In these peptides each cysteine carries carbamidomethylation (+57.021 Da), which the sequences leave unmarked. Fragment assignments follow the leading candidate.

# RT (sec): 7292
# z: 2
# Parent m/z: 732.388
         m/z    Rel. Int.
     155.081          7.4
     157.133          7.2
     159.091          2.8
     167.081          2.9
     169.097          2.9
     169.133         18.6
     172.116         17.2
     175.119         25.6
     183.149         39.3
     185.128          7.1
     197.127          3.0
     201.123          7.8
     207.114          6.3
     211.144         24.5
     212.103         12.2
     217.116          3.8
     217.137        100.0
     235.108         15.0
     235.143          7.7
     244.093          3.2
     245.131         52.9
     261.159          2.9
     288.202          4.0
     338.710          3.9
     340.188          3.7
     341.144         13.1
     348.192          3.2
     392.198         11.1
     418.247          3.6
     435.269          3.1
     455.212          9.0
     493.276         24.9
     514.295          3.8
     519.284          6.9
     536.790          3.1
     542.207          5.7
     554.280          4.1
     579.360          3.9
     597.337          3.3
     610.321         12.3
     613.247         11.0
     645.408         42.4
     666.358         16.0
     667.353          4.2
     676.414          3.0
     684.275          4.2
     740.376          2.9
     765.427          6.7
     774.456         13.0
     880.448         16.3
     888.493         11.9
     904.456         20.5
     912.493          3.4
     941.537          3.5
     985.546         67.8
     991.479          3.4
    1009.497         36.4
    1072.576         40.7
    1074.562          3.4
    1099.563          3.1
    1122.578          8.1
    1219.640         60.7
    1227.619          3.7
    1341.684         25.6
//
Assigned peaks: 175.119: y1+, 288.202: y2+, 435.269: y3+, 645.408: y5+, 774.456: y6+, 888.493: y7+, 985.546: y8+, 493.276: y8++, 1072.576: y9+, 536.790: y9++, 1219.640: y10+, 610.321: y10++, 245.131: b2+, 392.198: b3+, 418.247: y3-NH3+, 217.137: a2+, 183.149: int(PL-CO), 207.114: int(FS-CO), 211.144: int(PL), 212.103: int(PN), 235.108: int(FS), 244.093: int(NE), 261.159: int(LF), 340.188: int(EPL), 341.144: int(PNE), 348.192: int(LFS)
Candidates:
  MLFSPNEPLFLR - 99%
Elemental formula: C69H106N16O17S; Theoretical neutral mass: 1462.7643 Da; Matched intensity: 66%; Bond coverage: 9 of 11; From protein: Oxidoreductase, FAD-binding protein (SPO3666, Q5LM97); Taxon: Ruegeria pomeroyi; Measured neutral mass: 1462.761 Da

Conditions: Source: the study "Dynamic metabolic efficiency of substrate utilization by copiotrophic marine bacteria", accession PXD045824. The study covers Alteromonas macleodii and Ruegeria pomeroyi DSS-3. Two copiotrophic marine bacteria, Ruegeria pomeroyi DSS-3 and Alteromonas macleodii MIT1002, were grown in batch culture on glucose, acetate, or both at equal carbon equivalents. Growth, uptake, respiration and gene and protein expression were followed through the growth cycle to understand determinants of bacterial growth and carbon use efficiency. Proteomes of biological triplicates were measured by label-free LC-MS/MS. Recorded for this sample: strain: DSS-3; material: cells; medium: acetate. Proteolysis: trypsin. Data acquired on Orbitrap Fusion.